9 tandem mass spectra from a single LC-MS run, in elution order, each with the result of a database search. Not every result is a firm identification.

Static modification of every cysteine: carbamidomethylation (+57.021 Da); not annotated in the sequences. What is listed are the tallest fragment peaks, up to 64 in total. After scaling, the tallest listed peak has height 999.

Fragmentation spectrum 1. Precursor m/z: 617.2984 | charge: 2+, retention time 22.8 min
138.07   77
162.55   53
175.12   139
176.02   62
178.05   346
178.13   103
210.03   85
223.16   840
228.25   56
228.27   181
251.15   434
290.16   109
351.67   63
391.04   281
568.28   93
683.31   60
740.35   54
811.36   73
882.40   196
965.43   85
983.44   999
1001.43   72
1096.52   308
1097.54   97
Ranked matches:
* HITAQDETYR (confidence 99%)
Ions assigned:
138.07   77 none
162.55   53 none
175.12   139 y1
176.02   62 none
178.05   346 none
178.13   103 none
210.03   85 none
223.16   840 a2
228.25   56 none
228.27   181 none
251.15   434 b2
290.16   109 none
351.67   63 none
391.04   281 none
568.28   93 y4
683.31   60 y5
740.35   54 none
811.36   73 y6
882.40   196 y7
965.43   85 y8-H2O
983.44   999 y8
1001.43   72 none
1096.52   308 y9
1097.54   97 none

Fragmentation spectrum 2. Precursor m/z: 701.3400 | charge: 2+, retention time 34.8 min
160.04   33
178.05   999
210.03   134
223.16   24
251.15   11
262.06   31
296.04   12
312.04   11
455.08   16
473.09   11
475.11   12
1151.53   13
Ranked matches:
* HITEALETECAK (confidence 60%)
Ions assigned:
160.04   33 none
178.05   999 none
210.03   134 none
223.16   24 a2
251.15   11 b2
262.06   31 none
296.04   12 none
312.04   11 none
455.08   16 none
473.09   11 none
475.11   12 none
1151.53   13 y10

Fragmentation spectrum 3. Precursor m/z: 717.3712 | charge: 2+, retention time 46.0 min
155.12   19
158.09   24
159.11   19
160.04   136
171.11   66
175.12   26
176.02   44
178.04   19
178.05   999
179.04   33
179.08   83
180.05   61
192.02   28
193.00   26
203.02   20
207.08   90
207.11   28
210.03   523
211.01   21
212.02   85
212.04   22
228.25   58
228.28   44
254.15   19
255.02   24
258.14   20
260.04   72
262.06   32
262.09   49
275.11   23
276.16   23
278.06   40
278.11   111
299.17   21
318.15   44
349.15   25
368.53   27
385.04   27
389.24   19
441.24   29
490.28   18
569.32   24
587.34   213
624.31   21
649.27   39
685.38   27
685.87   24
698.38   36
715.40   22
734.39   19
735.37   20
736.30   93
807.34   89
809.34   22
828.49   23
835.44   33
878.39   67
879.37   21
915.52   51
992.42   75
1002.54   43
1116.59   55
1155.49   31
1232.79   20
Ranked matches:
* AVM(ox)NSSLQPTIEK (confidence 99%)
Ions assigned:
155.12   19 none
158.09   24 none
159.11   19 none
160.04   136 none
171.11   66 b2
175.12   26 none
176.02   44 none
178.04   19 none
178.05   999 none
179.04   33 none
179.08   83 none
180.05   61 none
192.02   28 none
193.00   26 none
203.02   20 none
207.08   90 none
207.11   28 none
210.03   523 none
211.01   21 none
212.02   85 none
212.04   22 none
228.25   58 none
228.28   44 none
254.15   19 b3-CH4SO
255.02   24 none
258.14   20 y2-H2O
260.04   72 none
262.06   32 none
262.09   49 none
275.11   23 none
276.16   23 y2
278.06   40 none
278.11   111 none
299.17   21 none
318.15   44 b3
349.15   25 none
368.53   27 none
385.04   27 none
389.24   19 y3
441.24   29 none
490.28   18 y4
569.32   24 y5-H2O
587.34   213 y5
624.31   21 none
649.27   39 none
685.38   27 none
685.87   24 none
698.38   36 y6-NH3
715.40   22 y6
734.39   19 none
735.37   20 none
736.30   93 none
807.34   89 none
809.34   22 none
828.49   23 y7
835.44   33 none
878.39   67 none
879.37   21 none
915.52   51 y8
992.42   75 none
1002.54   43 y9
1116.59   55 y10
1155.49   31 none
1232.79   20 none

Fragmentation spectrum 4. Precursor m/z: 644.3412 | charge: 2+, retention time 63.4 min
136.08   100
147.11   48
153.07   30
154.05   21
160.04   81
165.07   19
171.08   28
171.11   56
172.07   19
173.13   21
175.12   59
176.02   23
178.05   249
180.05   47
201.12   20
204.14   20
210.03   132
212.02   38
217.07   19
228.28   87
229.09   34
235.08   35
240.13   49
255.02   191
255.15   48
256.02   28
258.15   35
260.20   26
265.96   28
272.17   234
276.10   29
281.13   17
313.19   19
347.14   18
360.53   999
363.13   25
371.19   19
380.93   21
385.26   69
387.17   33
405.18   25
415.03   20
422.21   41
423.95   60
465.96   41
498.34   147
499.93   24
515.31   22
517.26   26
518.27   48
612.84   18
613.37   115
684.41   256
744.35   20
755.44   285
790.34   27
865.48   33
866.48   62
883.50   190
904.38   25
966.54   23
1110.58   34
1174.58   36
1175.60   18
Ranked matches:
* LGSM(ox)QAADIIPR (confidence 99%)
Ions assigned:
136.08   100 none
147.11   48 none
153.07   30 none
154.05   21 none
160.04   81 none
165.07   19 none
171.08   28 none
171.11   56 b2
172.07   19 none
173.13   21 none
175.12   59 y1
176.02   23 none
178.05   249 none
180.05   47 none
201.12   20 none
204.14   20 none
210.03   132 none
212.02   38 none
217.07   19 none
228.28   87 none
229.09   34 none
235.08   35 none
240.13   49 b3-H2O
255.02   191 none
255.15   48 y2-NH3
256.02   28 none
258.15   35 b3
260.20   26 none
265.96   28 none
272.17   234 y2
276.10   29 none
281.13   17 none
313.19   19 none
347.14   18 int. M(ox)QA
360.53   999 none
363.13   25 none
371.19   19 int. AADI
380.93   21 none
385.26   69 y3
387.17   33 b4-H2O
405.18   25 b4
415.03   20 none
422.21   41 none
423.95   60 none
465.96   41 none
498.34   147 y4
499.93   24 none
515.31   22 none
517.26   26 none
518.27   48 none
612.84   18 none
613.37   115 y5
684.41   256 y6
744.35   20 none
755.44   285 y7
790.34   27 b8
865.48   33 none
866.48   62 y8-NH3
883.50   190 y8
904.38   25 none
966.54   23 y9-CH4SO
1110.58   34 none
1174.58   36 none
1175.60   18 none

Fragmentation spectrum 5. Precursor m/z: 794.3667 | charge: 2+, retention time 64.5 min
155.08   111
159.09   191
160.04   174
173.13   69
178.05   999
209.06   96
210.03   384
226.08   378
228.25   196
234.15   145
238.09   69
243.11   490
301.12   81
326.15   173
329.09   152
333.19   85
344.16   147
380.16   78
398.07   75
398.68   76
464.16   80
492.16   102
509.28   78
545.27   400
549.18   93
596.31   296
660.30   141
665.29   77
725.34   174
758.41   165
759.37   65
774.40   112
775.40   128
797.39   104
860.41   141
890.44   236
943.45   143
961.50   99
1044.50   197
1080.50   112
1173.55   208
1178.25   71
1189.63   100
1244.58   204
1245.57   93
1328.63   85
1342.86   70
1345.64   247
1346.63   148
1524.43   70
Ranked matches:
* NQTAETFAESFQSK (confidence 99%)
Ions assigned:
155.08   111 none
159.09   191 none
160.04   174 none
173.13   69 none
178.05   999 none
209.06   96 none
210.03   384 none
226.08   378 b2-NH3
228.25   196 none
234.15   145 y2
238.09   69 none
243.11   490 b2
301.12   81 none
326.15   173 b3-H2O
329.09   152 none
333.19   85 none
344.16   147 b3
380.16   78 none
398.07   75 none
398.68   76 none
464.16   80 none
492.16   102 none
509.28   78 y4
545.27   400 none
549.18   93 none
596.31   296 y5
660.30   141 none
665.29   77 none
725.34   174 y6
758.41   165 none
759.37   65 none
774.40   112 none
775.40   128 none
797.39   104 none
860.41   141 none
890.44   236 none
943.45   143 y8
961.50   99 none
1044.50   197 y9
1080.50   112 none
1173.55   208 y10
1178.25   71 none
1189.63   100 none
1244.58   204 y11
1245.57   93 none
1328.63   85 none
1342.86   70 none
1345.64   247 y12
1346.63   148 none
1524.43   70 none

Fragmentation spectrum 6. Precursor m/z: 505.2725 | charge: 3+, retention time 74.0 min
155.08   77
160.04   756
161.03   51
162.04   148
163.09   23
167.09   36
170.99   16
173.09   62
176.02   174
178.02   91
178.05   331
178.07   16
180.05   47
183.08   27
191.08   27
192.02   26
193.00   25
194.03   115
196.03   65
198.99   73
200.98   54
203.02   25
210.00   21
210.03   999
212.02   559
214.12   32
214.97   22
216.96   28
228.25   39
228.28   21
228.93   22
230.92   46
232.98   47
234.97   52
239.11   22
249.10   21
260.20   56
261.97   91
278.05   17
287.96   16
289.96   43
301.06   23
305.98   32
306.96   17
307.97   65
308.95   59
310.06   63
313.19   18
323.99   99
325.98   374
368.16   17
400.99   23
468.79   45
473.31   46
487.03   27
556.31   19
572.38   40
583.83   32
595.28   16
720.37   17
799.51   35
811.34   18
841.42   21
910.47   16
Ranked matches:
* EAFTEHNIVNVLK (confidence 90%)
Ions assigned:
155.08   77 none
160.04   756 none
161.03   51 none
162.04   148 none
163.09   23 none
167.09   36 none
170.99   16 none
173.09   62 a2
176.02   174 none
178.02   91 none
178.05   331 none
178.07   16 none
180.05   47 none
183.08   27 b2-H2O
191.08   27 none
192.02   26 none
193.00   25 none
194.03   115 none
196.03   65 none
198.99   73 none
200.98   54 none
203.02   25 none
210.00   21 none
210.03   999 none
212.02   559 none
214.12   32 none
214.97   22 none
216.96   28 none
228.25   39 none
228.28   21 none
228.93   22 none
230.92   46 none
232.98   47 none
234.97   52 none
239.11   22 none
249.10   21 none
260.20   56 y2
261.97   91 none
278.05   17 none
287.96   16 none
289.96   43 none
301.06   23 none
305.98   32 none
306.96   17 none
307.97   65 none
308.95   59 none
310.06   63 none
313.19   18 none
323.99   99 none
325.98   374 none
368.16   17 none
400.99   23 none
468.79   45 y8++
473.31   46 y4
487.03   27 none
556.31   19 none
572.38   40 y5
583.83   32 y10++
595.28   16 none
720.37   17 none
799.51   35 y7
811.34   18 b7-H2O
841.42   21 none
910.47   16 none

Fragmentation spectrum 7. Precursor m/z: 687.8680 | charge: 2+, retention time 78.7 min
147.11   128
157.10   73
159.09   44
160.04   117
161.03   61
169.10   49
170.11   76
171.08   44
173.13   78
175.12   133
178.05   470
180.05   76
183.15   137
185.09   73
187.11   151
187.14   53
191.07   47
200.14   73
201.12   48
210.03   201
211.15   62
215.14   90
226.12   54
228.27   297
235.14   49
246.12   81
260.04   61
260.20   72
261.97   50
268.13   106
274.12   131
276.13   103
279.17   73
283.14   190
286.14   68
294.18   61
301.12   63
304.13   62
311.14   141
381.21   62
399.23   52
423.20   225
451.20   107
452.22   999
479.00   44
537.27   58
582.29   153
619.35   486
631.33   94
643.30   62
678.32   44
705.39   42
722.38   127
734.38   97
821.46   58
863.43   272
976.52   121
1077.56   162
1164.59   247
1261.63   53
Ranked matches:
* IPSTIEDPTVFR (confidence 99%)
Ions assigned:
147.11   128 none
157.10   73 none
159.09   44 none
160.04   117 none
161.03   61 none
169.10   49 none
170.11   76 none
171.08   44 none
173.13   78 none
175.12   133 y1
178.05   470 none
180.05   76 none
183.15   137 a2
185.09   73 none
187.11   151 none
187.14   53 none
191.07   47 none
200.14   73 none
201.12   48 none
210.03   201 none
211.15   62 b2
215.14   90 none
226.12   54 none
228.27   297 none
235.14   49 none
246.12   81 none
260.04   61 none
260.20   72 none
261.97   50 none
268.13   106 int. PST-H2O
274.12   131 none
276.13   103 none
279.17   73 none
283.14   190 none
286.14   68 int. PST
294.18   61 none
301.12   63 none
304.13   62 none
311.14   141 none
381.21   62 b4-H2O
399.23   52 b4
423.20   225 y7-H2O++
451.20   107 none
452.22   999 none
479.00   44 none
537.27   58 none
582.29   153 none
619.35   486 y5
631.33   94 y11++
643.30   62 int. PSTIED
678.32   44 none
705.39   42 none
722.38   127 none
734.38   97 y6
821.46   58 none
863.43   272 y7
976.52   121 y8
1077.56   162 y9
1164.59   247 y10
1261.63   53 y11

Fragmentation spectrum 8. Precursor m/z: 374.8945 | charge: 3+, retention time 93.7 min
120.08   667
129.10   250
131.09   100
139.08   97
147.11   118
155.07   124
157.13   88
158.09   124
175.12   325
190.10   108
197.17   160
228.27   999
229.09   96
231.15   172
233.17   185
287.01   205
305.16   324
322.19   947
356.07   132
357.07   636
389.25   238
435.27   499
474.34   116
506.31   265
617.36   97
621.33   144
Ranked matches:
* KIFLDALFR (confidence 99%)
Ions assigned:
120.08   667 immonium F
129.10   250 none
131.09   100 none
139.08   97 none
147.11   118 none
155.07   124 none
157.13   88 none
158.09   124 y1-NH3
175.12   325 y1
190.10   108 none
197.17   160 none
228.27   999 none
229.09   96 none
231.15   172 none
233.17   185 none
287.01   205 none
305.16   324 y2-NH3
322.19   947 y2
356.07   132 none
357.07   636 none
389.25   238 b3
435.27   499 y3
474.34   116 none
506.31   265 y4
617.36   97 b5
621.33   144 y5

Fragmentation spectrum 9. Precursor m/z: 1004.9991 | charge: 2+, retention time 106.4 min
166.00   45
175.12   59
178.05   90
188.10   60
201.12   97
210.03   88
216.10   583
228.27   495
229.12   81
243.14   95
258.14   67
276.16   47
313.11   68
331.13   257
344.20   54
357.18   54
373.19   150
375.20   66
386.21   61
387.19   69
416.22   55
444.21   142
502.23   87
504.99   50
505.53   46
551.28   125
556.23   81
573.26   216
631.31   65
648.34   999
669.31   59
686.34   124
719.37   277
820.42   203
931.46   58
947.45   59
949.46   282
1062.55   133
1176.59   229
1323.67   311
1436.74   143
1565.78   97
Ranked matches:
* NTDLELFNIETAPFQEK (confidence 99%)
Ions assigned:
166.00   45 none
175.12   59 none
178.05   90 none
188.10   60 a2
201.12   97 int. DL-CO
210.03   88 none
216.10   583 b2
228.27   495 none
229.12   81 int. DL
243.14   95 int. LE
258.14   67 y2-H2O
276.16   47 y2
313.11   68 b3-H2O
331.13   257 b3
344.20   54 none
357.18   54 int. NIE
373.19   150 int. PFQ
375.20   66 int. LFN
386.21   61 y3-H2O
387.19   69 y3-NH3
416.22   55 none
444.21   142 b4
502.23   87 int. PFQE
504.99   50 none
505.53   46 none
551.28   125 y4
556.23   81 b5-NH3
573.26   216 b5
631.31   65 y5-NH3
648.34   999 y5
669.31   59 b6-NH3
686.34   124 b6
719.37   277 y6
820.42   203 y7
931.46   58 y8-H2O
947.45   59 b8
949.46   282 y8
1062.55   133 y9
1176.59   229 y10
1323.67   311 y11
1436.74   143 y12
1565.78   97 y13

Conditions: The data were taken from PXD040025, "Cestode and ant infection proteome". The sample was prepared from Temnothorax nylanderi. Digestion of the proteins employed trypsin. Instrument: Q Exactive HF, HCD.